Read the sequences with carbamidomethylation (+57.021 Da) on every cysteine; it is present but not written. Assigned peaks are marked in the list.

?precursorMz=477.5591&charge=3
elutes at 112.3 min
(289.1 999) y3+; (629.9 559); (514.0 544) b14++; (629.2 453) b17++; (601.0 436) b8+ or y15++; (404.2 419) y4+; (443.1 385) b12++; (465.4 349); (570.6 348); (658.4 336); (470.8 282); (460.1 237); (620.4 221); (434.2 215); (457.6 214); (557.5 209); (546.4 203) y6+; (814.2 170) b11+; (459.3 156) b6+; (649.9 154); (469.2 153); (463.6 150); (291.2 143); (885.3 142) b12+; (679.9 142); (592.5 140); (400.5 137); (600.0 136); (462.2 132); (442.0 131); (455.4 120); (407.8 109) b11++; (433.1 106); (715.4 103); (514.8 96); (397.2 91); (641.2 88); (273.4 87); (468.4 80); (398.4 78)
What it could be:
1. GGDSAAAAAAAAAADGGR | about even
2. GGESGAAAAAAAAADGGR | about even

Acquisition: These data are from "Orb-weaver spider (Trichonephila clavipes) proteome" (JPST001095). organism=Trichonephila clavipes. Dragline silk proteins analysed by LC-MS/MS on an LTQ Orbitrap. The sample: material: dragline silk. Protein cleavage by trypsin. Instrument of acquisition: LTQ Orbitrap. The fragment scans are low resolution (about ±0.5 m/z).